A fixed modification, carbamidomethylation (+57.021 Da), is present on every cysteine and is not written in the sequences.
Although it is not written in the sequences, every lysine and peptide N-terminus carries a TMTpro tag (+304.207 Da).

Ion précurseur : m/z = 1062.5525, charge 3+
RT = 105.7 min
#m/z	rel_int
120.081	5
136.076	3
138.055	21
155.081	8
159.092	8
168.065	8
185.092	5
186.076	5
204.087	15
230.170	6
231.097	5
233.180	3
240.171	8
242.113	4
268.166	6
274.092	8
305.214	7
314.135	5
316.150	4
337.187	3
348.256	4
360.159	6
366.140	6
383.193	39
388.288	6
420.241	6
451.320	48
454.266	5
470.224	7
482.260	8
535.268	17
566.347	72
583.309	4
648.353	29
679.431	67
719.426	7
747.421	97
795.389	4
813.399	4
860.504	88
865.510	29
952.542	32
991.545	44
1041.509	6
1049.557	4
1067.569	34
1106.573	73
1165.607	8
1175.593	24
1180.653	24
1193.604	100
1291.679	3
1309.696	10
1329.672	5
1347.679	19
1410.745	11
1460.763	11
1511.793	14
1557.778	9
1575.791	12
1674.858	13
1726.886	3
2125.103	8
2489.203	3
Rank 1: DDLVLMDSPGIDVTTELDSWIDK
Confidence in the match: 0.99
Not ruled out: none
Modifications: only the fixed ones; Calculated mass: 3184.6347 Da; Mass error: +0.3 ppm; Explained intensity: 88%; Protein: Mitofusin 2 (Mfn2, A0A8J8XEU2); Organism: Rattus norvegicus; Residues the ladder does not order: P9-G10
What each peak is: 451.320 -> y1; 566.347 -> y2; 679.431 -> y3; 865.510 -> y4; 952.542 -> y5; 1067.569 -> y6; 1180.653 -> y7; 1309.696 -> y8; 1410.745 -> y9; 1511.793 -> y10; 420.241 -> b1; 535.268 -> b2; 648.353 -> b3; 747.421 -> b4; 860.504 -> b5; 991.545 -> b6; 1106.573 -> b7; 1193.604 -> b8; 1347.679 -> b10; 1460.763 -> b11; 1575.791 -> b12; 1674.858 -> b13; 1049.557 -> y6-18; 1291.679 -> y8-18; 1175.593 -> b8-18; 1329.672 -> b10-18; 1557.778 -> b12-18; 2489.203 -> b20-18; 719.426 -> a4; 1165.607 -> a8; 155.081 -> internal-PG; 185.092 -> internal-SP; 231.097 -> internal-TE; 242.113 -> internal-SPG; 268.166 -> internal-PGI; 316.150 -> internal-DVT; 360.159 -> internal-LMD; 383.193 -> internal-PGID; 482.260 -> internal-PGIDV; 583.309 -> internal-PGIDVT; 159.092 -> imm(W); 305.214 -> cleaved tag

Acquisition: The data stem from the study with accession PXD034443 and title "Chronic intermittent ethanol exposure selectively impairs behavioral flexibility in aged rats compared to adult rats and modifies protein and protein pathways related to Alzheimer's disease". The sample derives from Rattus norvegicus. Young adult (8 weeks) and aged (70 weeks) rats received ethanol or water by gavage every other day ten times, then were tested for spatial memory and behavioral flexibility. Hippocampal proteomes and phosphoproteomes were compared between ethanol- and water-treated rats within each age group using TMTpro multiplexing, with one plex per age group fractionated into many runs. Conditions of this sample: material: hippocampus; time: young adult (8 weeks old at start); tmt mix: ethanol gavage and water gavage rats; fraction: 18. enzyme=trypsin. For these measurements the instrument was Q Exactive HF.